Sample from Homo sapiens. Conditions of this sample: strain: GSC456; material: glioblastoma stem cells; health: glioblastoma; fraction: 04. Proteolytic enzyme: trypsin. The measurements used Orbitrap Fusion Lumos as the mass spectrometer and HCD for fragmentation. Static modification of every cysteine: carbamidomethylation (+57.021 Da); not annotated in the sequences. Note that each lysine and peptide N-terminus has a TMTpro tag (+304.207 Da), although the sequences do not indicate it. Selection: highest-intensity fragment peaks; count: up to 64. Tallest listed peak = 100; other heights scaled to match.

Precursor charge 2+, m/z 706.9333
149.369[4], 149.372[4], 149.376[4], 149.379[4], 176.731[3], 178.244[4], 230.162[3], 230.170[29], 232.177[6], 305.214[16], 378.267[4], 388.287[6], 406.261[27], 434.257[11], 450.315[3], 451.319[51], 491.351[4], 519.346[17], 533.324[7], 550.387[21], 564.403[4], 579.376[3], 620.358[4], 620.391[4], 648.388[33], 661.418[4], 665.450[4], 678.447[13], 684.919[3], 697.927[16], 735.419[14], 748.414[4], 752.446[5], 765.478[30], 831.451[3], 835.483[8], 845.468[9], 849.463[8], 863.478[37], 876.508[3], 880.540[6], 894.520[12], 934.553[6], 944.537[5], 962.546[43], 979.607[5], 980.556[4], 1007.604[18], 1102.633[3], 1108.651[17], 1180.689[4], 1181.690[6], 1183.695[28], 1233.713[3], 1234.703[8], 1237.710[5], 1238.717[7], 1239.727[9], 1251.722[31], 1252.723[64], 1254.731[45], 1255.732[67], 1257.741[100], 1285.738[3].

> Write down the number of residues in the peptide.
7 residues long.

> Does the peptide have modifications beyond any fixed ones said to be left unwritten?
No, none to report.

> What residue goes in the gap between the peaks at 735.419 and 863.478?
The match is glutamine (Q): gap 128.059, residue mass 128.059.

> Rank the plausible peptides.
TLESQVK - high, 99%

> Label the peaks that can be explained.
{"305.214": "cleaved tag", "378.267": "a1", "406.261": "b1", "451.319": "y1", "491.351": "a2", "519.346": "b2", "550.387": "y2", "620.391": "a3", "648.388": "b3", "661.418": "y3-NH3", "678.447": "y3", "697.927": "precursor-H2O²⁺", "735.419": "b4", "765.478": "y4", "835.483": "a5", "845.468": "b5-H2O", "863.478": "b5", "876.508": "y5-H2O", "894.520": "y5", "934.553": "a6", "944.537": "b6-H2O", "962.546": "b6", "1007.604": "y6"}

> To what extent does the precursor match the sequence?
Against the calculated m/z of 706.9339, the error is -0.8 ppm.

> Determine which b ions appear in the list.
b1, b2, b3, b4, b5 and b6.

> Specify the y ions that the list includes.
y1, y2, y3, y4, y5 and y6.